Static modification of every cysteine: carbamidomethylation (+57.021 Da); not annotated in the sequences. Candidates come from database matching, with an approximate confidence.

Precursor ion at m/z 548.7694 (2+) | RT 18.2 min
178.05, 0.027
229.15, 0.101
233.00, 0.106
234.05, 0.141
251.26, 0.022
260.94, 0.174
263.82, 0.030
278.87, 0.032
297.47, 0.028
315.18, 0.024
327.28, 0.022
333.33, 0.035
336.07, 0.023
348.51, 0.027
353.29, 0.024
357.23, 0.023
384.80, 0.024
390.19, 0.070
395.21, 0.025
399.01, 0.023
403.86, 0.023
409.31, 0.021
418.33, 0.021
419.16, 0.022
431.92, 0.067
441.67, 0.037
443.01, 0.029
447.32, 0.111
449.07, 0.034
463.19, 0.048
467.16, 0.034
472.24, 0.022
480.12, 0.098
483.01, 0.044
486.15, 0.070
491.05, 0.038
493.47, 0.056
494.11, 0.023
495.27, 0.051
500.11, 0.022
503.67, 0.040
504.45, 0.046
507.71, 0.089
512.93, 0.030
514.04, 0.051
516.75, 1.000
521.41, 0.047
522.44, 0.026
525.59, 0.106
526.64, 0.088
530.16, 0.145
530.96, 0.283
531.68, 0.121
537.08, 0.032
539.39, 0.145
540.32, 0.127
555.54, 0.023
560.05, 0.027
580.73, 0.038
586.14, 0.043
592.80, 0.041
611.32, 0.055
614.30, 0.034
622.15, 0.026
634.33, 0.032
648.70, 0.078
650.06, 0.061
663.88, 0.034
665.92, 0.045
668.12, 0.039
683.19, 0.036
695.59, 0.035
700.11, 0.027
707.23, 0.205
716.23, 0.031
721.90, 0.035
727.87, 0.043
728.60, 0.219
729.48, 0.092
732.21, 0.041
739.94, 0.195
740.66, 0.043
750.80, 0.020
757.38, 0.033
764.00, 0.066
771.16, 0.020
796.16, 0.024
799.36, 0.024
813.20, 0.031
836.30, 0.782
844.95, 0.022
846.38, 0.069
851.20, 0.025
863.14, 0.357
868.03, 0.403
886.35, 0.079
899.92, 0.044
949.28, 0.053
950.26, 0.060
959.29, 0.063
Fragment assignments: 234.05 is y2, 447.32 is y4, 707.23 is y6, 836.30 is y7, 260.94 is b2, 390.19 is b3, 537.08 is b4, 863.14 is b7, 950.26 is b8, 233.00 is a2
Candidate peptides:
1) M[Oxidation]IEM[Oxidation]LNVSK	99%
Elemental formula: C45H81N11O16S2
Calculated monoisotopic mass: 1095.5304 Da
Explained intensity: 26%
Cleavages seen: 6 of 8
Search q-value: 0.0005
Taxon: Trichococcus patagoniensis
Residues whose order the peaks leave open: M1-I2, N6-V7

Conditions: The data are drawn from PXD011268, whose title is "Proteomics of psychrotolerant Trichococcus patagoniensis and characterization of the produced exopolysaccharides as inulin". Biological source: Trichococcus patagoniensis. Experimental condition: strain: DSM 18806T; material: cells; treatment: growth at 30 °C; extract: French press lysate, in-gel tryptic digest; fraction: gel slice d. Cleavage enzyme: trypsin. Mass spectrometer: LTQ Orbitrap. Fragmentation method: CID. Fragment m/z values are accurate only to about 0.5.